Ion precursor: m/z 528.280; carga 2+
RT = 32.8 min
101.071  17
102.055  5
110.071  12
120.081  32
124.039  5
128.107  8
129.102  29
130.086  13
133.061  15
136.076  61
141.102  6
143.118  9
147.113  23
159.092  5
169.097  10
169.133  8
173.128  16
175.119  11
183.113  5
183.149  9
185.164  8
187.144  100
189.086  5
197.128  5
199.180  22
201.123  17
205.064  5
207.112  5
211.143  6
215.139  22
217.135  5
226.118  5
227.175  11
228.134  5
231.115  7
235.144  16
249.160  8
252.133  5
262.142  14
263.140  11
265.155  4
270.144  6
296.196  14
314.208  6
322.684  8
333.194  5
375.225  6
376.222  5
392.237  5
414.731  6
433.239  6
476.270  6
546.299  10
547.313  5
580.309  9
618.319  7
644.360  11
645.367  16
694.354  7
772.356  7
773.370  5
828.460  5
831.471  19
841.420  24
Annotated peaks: 187.14 (a2), 120.08 (imm F), 129.10 (y1-H2O), 841.42 (y7), 147.11 (y1), 215.14 (b2), 101.07 (imm Q), 130.09 (y1-NH3), 580.31 (y5), 694.35 (y6), 433.24 (y4), 197.13 (b2-H2O), 376.22 (y3)
Likeliest peptide: TIFNFGTQK
How sure: 0.99
Competing matches: none close
Modifications: none
Molecular formula: C49H74N12O14
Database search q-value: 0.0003
Observed mass: 1054.545 Da
Termini: one end was not made by the enzyme
Order taken from the database: T1-I2, T7-Q8

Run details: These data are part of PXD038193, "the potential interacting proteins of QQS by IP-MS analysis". Biological source: Arabidopsis thaliana. Conditions of this sample: material: anthers; time: flower stage 12-15; genotype: wild type; extract: anti-FLAG immunoprecipitation. Peptides were produced with trypsin as the protease. Run on LTQ, fragmented with HCD.